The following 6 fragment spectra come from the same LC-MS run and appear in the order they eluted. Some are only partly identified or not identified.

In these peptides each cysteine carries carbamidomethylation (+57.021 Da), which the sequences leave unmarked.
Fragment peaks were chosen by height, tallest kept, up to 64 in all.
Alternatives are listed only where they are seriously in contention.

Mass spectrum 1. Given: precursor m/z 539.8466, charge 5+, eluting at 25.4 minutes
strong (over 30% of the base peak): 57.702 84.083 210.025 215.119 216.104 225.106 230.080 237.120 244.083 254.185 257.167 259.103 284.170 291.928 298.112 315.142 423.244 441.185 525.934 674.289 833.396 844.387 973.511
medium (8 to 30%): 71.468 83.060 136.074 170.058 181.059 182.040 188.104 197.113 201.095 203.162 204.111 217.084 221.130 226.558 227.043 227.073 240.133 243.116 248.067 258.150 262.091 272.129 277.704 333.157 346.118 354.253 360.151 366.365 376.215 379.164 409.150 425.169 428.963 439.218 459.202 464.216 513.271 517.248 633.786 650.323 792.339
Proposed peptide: WQSGNTYTCSVSHEALHSHHTQK
Chance of being right: 0.60
Also possible: none
Ion assignments: [(136.074, "imm Y"), (298.112, "b2-NH3"), (315.142, "b2"), (376.215, "y3"), (441.185, "b4-H2O"), (459.202, "b4"), (513.271, "y4"), (650.323, "y5"), (674.289, "b6")]

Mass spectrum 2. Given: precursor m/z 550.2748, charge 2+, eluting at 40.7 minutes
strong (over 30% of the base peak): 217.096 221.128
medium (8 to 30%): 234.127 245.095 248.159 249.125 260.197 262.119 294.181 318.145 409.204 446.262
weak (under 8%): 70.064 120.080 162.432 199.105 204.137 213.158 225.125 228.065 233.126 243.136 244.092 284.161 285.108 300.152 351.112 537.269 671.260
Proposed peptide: FNTSIQDFK
Chance of being right: 0.99
Also possible: none
Formula: C50H74N12O16
Intensity explained: 20%
Ion assignments: [(120.080, "imm F"), (234.127, "a2"), (245.095, "b2-NH3"), (262.119, "b2"), (294.181, "y2"), (409.204, "y3"), (537.269, "y4")]

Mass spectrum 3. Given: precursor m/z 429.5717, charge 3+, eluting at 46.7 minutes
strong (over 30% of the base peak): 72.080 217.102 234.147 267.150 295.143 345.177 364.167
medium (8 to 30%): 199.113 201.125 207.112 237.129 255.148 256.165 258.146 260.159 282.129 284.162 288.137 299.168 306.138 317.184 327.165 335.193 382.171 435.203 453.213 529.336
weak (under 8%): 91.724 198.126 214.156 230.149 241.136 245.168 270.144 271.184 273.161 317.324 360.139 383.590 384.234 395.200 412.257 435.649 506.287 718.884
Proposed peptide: FFSAVSTVLTSK
Chance of being right: 0.90
Also possible: none
Formula: C60H95N13O18
Intensity explained: 60%
Ion assignments: [(72.080, "imm V"), (201.125, "internal-TV"), (234.147, "y2"), (258.146, "internal-SAV"), (267.150, "a2"), (295.143, "b2"), (317.184, "y3-H2O"), (335.193, "y3"), (345.177, "internal-SAVS"), (364.167, "b3-H2O"), (382.171, "b3"), (435.203, "b4-H2O"), (453.213, "b4"), (529.336, "y5-H2O")]

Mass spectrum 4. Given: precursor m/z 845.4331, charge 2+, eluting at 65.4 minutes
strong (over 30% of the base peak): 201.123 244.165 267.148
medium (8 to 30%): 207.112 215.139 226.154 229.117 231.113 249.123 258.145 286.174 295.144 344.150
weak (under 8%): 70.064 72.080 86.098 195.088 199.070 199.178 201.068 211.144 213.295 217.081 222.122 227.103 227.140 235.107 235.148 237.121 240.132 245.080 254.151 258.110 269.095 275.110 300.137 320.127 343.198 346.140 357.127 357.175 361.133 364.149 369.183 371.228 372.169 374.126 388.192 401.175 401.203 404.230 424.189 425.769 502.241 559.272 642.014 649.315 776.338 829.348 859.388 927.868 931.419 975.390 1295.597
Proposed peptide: DIDEEKELLDFVPK
Chance of being right: 0.60
Also possible: none
Ion assignments: [(70.064, "imm P"), (72.080, "imm V"), (86.098, "imm L/I"), (201.123, "a2"), (226.154, "y2-H2O"), (227.140, "y2-NH3"), (229.117, "b2"), (244.165, "y2"), (344.150, "b3"), (371.228, "internal-KEL")]

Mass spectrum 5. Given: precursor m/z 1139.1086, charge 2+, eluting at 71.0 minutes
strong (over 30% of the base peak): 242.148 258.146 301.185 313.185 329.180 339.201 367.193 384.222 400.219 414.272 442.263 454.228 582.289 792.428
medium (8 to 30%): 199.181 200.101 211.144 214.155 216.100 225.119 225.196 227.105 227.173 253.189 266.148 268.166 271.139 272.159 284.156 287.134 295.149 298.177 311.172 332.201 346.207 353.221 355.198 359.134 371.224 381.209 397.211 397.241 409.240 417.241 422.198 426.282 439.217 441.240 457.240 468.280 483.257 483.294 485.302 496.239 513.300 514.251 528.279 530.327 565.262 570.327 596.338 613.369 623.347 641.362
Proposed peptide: LASGLAQLAFPLSSEPIQGSYK
Chance of being right: 0.90
Also possible: none
Formula: C104H165N25O32
Intensity explained: 53%
Ion assignments: [(242.148, "internal-GLA"), (258.146, "internal-SGL"), (272.159, "b3"), (298.177, "internal-PLS"), (301.185, "a4"), (311.172, "b4-H2O"), (313.185, "internal-LAQ"), (329.180, "b4"), (339.201, "internal-PIQ"), (384.222, "internal-AQLA"), (397.211, "y3"), (414.272, "a5"), (442.263, "b5"), (454.228, "y4"), (483.257, "internal-PIQGS"), (513.300, "b6"), (514.251, "internal-PLSSE"), (565.262, "y5-NH3"), (582.289, "y5"), (613.369, "a7"), (623.347, "b7-H2O"), (641.362, "b7"), (792.428, "y7")]

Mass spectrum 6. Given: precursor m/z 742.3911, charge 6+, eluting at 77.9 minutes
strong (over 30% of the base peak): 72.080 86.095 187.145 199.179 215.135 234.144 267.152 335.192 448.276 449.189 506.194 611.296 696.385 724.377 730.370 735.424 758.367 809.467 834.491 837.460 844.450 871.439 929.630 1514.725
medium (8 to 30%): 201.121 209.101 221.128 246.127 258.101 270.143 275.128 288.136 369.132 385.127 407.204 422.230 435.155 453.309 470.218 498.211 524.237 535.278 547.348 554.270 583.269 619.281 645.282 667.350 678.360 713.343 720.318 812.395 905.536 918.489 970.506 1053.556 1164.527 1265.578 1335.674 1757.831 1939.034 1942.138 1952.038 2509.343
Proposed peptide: LLSHCLLVTLACHHPTEFTPAVHASLDKFFTAVSTVLTSK
Chance of being right: 0.90
Also possible: none
Formula: C202H318N52O57S2
Intensity explained: 48%
Ion assignments: [(72.080, "imm V"), (86.095, "imm L/I"), (199.179, "a2"), (234.144, "y2"), (270.143, "internal-TPA"), (335.192, "y3"), (369.132, "internal-ACH"), (385.127, "internal-SHC"), (435.155, "internal-CHH"), (448.276, "y4"), (498.211, "internal-LSHC"), (506.194, "internal-ACHH"), (547.348, "y5"), (611.296, "b5"), (696.385, "a6"), (724.377, "b6"), (735.424, "y7"), (809.467, "a7"), (834.491, "y8"), (837.460, "b7"), (905.536, "y9"), (1952.038, "y18")]

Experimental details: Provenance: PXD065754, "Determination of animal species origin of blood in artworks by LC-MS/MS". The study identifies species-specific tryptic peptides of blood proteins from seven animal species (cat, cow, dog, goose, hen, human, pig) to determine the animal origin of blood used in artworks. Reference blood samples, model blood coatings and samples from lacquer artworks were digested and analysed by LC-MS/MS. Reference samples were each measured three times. Sample details: extract: tryptic peptide digest. enzyme=trypsin. MS used: timsTOF HT.